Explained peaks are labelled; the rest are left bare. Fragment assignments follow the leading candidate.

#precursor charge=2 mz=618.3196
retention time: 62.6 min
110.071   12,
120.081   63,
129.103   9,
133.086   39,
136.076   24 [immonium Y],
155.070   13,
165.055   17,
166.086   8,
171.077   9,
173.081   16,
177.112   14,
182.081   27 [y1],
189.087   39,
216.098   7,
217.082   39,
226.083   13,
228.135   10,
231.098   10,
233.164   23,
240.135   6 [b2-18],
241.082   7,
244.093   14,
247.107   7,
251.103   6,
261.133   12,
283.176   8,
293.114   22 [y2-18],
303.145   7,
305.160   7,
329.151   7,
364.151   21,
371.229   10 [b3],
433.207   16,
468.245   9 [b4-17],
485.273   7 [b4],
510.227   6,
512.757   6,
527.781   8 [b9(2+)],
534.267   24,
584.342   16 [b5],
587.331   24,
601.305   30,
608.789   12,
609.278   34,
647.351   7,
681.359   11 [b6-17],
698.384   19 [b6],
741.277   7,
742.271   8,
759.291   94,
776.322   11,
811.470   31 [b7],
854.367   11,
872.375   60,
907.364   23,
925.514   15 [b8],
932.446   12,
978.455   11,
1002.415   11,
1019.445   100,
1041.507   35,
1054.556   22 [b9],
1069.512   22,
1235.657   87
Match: KEINVNINEY - confident, 99%
Chemical formula: C54H86N14O19
Calculated mass: 1234.6194 Da
Precursor mass error: +4.3 ppm
Measured neutral mass: 1234.625 Da
Order not shown by the fragments: K1-I3

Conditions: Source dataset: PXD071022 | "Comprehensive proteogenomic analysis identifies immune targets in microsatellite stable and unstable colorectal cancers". Species of origin: Homo sapiens. Sample details: material: primary tumor tissue (sigmoid colon); clinical group: colon adenocarcinoma; extract: HLA class I peptides (W6/32 immunoprecipitation). No protease step here; the peptides were measured undigested. The spectra were recorded on Orbitrap Ascend.